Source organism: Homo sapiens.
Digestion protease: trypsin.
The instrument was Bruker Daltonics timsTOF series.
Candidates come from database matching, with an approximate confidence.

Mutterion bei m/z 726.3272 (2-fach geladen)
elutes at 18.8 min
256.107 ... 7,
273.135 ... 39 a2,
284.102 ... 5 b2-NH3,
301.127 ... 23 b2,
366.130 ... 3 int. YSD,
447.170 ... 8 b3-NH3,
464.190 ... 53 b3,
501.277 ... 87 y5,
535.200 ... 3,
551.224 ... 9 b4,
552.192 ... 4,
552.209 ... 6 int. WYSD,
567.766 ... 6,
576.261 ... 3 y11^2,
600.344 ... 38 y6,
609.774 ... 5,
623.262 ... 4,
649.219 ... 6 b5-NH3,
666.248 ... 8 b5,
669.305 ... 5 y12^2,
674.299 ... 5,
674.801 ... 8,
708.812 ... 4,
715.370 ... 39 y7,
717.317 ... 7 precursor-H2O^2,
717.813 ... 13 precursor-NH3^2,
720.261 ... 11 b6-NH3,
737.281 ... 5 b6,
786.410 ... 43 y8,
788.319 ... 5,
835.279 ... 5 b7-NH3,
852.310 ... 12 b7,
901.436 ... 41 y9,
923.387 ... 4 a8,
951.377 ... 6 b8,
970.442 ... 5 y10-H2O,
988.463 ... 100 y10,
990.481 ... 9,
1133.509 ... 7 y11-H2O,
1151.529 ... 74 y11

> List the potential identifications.
NWYSDADVPASAR
Posterior probability: 0.99
Lower-ranked matches: nothing close

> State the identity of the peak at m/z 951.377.
mz=951.377; ion=b8; description=the first 8 residues (NWYSDADV), charge 1+